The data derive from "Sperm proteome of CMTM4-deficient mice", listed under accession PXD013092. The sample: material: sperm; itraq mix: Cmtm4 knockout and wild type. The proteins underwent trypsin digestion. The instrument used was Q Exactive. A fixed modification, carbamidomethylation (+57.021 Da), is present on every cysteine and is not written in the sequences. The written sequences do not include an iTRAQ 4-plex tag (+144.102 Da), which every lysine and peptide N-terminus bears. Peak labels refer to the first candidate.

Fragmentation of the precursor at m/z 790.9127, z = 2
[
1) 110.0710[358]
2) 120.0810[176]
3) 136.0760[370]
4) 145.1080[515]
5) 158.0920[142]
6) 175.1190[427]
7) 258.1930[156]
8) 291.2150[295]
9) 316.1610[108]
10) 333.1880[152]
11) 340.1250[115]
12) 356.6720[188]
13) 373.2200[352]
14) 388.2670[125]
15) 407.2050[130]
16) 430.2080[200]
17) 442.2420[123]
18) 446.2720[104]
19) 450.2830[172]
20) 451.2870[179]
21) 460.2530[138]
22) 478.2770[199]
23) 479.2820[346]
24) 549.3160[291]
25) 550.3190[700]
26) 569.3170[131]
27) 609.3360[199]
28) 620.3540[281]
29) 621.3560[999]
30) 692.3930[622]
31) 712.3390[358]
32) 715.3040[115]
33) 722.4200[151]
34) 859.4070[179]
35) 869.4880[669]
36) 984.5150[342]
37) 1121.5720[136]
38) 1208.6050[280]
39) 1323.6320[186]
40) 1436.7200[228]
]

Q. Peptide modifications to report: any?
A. No, none.

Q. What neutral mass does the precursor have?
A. 1579.811 Da, from (m/z − 1.00728) × 2.

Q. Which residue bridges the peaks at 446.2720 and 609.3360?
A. The separation is 163.0640, consistent with tyrosine (Y) at residue mass 163.0633.

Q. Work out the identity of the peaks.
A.
175.1190 y1 +R
333.1880 y3 +TG
446.2720 y4 +I
609.3360 y5 +Y
722.4200 y6 +L
869.4880 y7 +F
984.5150 y8 +D
1121.5720 y9 +H
1208.6050 y10 +S
1323.6320 y11 +D
258.1930 b1 +L
373.2200 b2 +D
460.2530 b3 +S
712.3390 b5 +HD
859.4070 b6 +F
430.2080 b6^2
158.0920 y1-NH3
316.1610 y3-NH3
442.2420 b3-H2O
340.1250 int DSH
110.0710 H immonium
120.0810 F immonium
136.0760 Y immonium
145.1080 whole tag

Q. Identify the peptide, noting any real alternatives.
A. {"LDSHDFLYITGR": "almost certain"}

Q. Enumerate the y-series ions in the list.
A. y1, y3, y4, y5, y6, y7, y8, y9, y10 and y11.

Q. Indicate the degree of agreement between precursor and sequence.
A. Calculated m/z 790.9131 implies an error of -0.5 ppm.

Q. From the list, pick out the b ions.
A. b1, b2, b3, b5 and b6.